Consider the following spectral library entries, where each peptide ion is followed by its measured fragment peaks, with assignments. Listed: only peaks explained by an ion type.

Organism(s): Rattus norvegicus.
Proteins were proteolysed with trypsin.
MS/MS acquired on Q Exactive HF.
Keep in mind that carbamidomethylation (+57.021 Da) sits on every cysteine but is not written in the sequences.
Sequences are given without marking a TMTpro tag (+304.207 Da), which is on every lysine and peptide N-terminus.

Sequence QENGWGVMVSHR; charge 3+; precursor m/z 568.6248
- (110.071 102) imm H
- (157.097 14) internal GV
- (158.092 25) y1-NH3
- (159.092 747) imm W
- (175.119 203) y1
- (203.121 74) internal VM-CO
- (216.113 44) internal GW-CO
- (225.098 45) internal SH
- (231.116 19) internal VM
- (244.108 40) internal GW
- (288.138 20) internal GVM
- (295.151 42) y2-NH3
- (301.129 16) internal GWG
- (305.214 69) tag ion
- (312.178 48) y2
- (382.184 72) y3-NH3
- (399.210 221) y3
- (405.278 41) a1
- (433.273 264) b1
- (481.251 24) y4-NH3
- (498.278 270) y4
- (534.321 36) a2
- (545.290 14) b2-NH3
- (562.315 187) b2
- (611.306 20) y5-H2O
- (612.292 50) y5-NH3
- (629.319 707) y5
- (648.364 60) a3
- (676.358 200) b3
- (705.385 46) a4
- (715.370 67) b4-H2O
- (716.353 25) b4-NH3
- (728.387 208) y6
- (733.380 697) b4
- (767.399 21) y7-H2O
- (768.381 74) y7-NH3
- (785.408 999) y7
- (891.464 80) a5
- (902.432 17) b5-NH3
- (919.458 53) b5
- (954.462 41) y8-NH3
- (959.454 127) b6-NH3
- (971.487 93) y8
- (976.479 295) b6
- (1028.509 71) y9
- (1075.550 33) b7
- (1142.552 14) y10
Probability correct: 99%